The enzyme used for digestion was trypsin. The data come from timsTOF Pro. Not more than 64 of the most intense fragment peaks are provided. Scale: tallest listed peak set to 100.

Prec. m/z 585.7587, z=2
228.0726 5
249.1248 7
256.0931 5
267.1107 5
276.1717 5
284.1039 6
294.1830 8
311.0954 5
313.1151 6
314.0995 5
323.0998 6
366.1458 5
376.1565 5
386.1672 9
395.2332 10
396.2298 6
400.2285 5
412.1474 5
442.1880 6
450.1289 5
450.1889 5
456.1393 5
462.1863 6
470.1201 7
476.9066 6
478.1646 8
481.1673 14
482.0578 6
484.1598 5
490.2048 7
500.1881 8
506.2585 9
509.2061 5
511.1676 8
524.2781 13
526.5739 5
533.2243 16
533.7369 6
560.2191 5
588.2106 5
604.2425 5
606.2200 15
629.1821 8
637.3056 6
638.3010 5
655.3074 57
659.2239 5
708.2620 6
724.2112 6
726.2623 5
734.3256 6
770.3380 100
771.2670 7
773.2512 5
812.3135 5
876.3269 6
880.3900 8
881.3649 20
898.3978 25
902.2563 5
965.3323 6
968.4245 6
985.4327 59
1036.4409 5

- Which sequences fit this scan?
  ANSQDMETFK
Chance of being right: 99%
Next best: none in contention

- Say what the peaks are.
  {"249.1248": "TF internal", "256.0931": "b3-NH3", "276.1717": "y2-H2O", "294.1830": "y2", "395.2332": "y3", "506.2585": "y4-H2O", "509.2061": "METF internal", "524.2781": "y4", "637.3056": "y5-H2O", "655.3074": "y5", "770.3380": "y6", "880.3900": "y7-H2O", "881.3649": "y7-NH3", "898.3978": "y7", "985.4327": "y8"}

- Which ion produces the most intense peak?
  For m/z 770.3380, the assignment is y6: the last 6 residues (DMETFK), charge 1+.

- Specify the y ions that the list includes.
  y2, y3, y4, y5, y6, y7 and y8.

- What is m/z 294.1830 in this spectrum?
  The peak at m/z 294.1830 is the ion y2, which here means the last 2 residues (FK), charge 1+.